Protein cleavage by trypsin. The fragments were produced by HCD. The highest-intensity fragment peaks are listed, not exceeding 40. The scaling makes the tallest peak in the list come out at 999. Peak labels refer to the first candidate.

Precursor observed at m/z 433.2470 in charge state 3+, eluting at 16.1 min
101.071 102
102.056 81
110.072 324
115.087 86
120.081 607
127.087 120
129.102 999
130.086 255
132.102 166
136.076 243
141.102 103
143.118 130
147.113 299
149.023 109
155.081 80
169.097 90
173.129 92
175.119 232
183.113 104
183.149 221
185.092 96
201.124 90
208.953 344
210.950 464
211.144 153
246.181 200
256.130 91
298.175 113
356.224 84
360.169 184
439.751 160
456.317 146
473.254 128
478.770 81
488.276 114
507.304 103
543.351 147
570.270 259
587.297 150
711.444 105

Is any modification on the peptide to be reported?
Yes. Mods: carbamidomethylation on C3.

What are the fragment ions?
y1 +K (147.113), y2 +V (246.181), y4 +PI (456.317), y5 +S (543.351), y7 +PA (711.444), y7++ (356.224), b3 +KAC[+57.0215] (360.169), b4 +L (473.254), b5 +N (587.297), y1-H2O (129.102), y1-NH3 (130.086), b2-NH3 (183.113), b5-NH3 (570.270), PAS internal (256.130), SPI internal (298.175)

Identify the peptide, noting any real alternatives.
KAC[+57.0215]LNPASPIVK
Probability: 99%

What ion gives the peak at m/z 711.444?
The m/z 711.444 peak is y7, meaning the last 7 residues (PASPIVK), charge 1+.